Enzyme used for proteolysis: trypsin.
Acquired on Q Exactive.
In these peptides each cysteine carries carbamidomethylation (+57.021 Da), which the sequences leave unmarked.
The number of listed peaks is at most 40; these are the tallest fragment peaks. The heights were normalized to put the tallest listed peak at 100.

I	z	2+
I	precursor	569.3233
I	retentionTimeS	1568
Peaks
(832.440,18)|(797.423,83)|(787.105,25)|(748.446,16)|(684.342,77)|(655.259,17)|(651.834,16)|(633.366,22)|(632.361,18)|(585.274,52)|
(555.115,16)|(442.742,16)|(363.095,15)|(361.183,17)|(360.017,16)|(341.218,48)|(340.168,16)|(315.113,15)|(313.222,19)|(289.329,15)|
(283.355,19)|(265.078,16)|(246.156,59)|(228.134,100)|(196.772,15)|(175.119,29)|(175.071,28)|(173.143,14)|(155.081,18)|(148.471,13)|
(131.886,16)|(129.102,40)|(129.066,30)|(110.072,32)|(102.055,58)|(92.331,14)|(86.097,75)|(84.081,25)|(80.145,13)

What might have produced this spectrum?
{"GAVIIVSHDAR": "very strong"}

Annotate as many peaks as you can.
86.10 is immonium L/I; 110.07 is immonium H; 129.07 is b2; 175.12 is y1; 228.13 is b3; 246.16 is y2; 313.22 is a4; 341.22 is b4; 361.18 is y3; 585.27 is y5; 684.34 is y6; 797.42 is y7

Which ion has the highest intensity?
m/z 228.134 represents b3, namely the first 3 residues (GAV), charge 1+.

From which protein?
ATP-binding cassette sub-family F member 1 (abcf1, A0A8P4KAD4), residues 799 to 809.